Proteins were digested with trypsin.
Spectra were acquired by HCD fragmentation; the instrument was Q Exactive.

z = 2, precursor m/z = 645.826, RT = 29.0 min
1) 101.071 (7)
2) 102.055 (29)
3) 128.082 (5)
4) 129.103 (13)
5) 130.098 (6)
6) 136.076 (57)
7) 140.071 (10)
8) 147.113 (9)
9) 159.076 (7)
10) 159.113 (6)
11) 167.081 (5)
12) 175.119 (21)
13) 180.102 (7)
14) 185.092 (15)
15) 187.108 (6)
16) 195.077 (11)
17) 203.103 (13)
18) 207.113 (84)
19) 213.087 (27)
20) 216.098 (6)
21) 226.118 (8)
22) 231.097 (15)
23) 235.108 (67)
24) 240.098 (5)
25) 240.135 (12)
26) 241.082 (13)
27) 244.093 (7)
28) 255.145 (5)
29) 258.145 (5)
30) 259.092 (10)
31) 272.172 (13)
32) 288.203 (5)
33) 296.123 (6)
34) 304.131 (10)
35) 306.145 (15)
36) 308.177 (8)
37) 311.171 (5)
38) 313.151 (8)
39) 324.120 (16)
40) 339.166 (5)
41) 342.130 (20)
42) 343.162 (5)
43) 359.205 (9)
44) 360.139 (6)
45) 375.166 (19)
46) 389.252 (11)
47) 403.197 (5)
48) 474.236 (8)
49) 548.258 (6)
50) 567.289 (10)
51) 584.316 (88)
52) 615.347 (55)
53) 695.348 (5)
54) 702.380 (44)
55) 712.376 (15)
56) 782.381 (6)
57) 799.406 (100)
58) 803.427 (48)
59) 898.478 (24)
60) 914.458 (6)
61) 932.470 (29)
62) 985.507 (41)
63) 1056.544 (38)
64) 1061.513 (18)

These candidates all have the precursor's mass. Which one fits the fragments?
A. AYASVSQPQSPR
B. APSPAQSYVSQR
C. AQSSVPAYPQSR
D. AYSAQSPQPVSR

A
Per candidate, the matched b and y ions number 11 for A, 1 for B, 1 for C and 4 for D.

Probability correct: 0.99
Assignments:
- 101.071: imm(Q)
- 136.076: imm(Y)
- 159.076: internal AS
- 159.113: internal SV-CO
- 167.081: internal SP-H2O
- 175.119: y1
- 185.092: internal SP
- 187.108: internal SV
- 207.113: a2
- 216.098: internal SQ
- 226.118: internal QP
- 235.108: b2
- 240.135: internal ASV-H2O
- 255.145: y2-NH3
- 258.145: internal ASV
- 272.172: y2
- 306.145: b3
- 313.151: internal SQP
- 359.205: y3
- 375.166: b4-H2O
- 474.236: b5-H2O
- 567.289: y5-NH3
- 584.316: y5
- 695.348: y6-NH3
- 712.376: y6
- 782.381: y7-NH3
- 799.406: y7
- 898.478: y8
- 985.507: y9
- 1056.544: y10